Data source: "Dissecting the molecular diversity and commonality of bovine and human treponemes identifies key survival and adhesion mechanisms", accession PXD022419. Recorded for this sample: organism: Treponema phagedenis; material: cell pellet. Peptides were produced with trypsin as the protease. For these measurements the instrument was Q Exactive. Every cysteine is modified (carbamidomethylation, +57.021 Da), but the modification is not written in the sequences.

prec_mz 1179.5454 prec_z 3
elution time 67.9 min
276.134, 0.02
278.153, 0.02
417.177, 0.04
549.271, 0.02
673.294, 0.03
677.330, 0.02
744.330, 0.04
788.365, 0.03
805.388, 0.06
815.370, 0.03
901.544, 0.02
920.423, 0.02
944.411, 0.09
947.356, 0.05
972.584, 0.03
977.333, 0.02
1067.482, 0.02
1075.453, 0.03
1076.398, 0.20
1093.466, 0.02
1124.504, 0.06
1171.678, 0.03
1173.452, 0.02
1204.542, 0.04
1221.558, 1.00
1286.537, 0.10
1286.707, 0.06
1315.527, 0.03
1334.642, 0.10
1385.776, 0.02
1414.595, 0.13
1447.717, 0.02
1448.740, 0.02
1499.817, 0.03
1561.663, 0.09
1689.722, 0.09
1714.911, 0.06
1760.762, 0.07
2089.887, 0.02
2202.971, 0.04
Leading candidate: VFDDSDMHEPIQFQAGSGQLIPGFDQQAAEMK (confident)
Molecular formula: C154H230N40O52S2 | Precursor mass error: +3.4 ppm | Bonds covered: 17 of 31 | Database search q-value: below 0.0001 | Measured neutral mass: 3535.614 Da | Order not shown by the fragments: V1-H8, G16-Q19, F24-D25, A28-E30, M31-K32
What each peak is: 276.134 (int. QF) | 278.153 (y2) | 417.177 (int. PGFD) | 549.271 (y5) | 673.294 (int. PGFDQQ) | 677.330 (y6) | 788.365 (y7-NH3) | 805.388 (y7) | 947.356 (b8) | 1067.482 (y9) | 1076.398 (b9) | 1124.504 (y10) | 1173.452 (b10) | 1221.558 (y11) | 1286.537 (b11) | 1334.642 (y12) | 1414.595 (b12) | 1447.717 (y13) | 1561.663 (b13) | 1689.722 (b14) | 1760.762 (b15) | 2089.887 (b19) | 2202.971 (b20)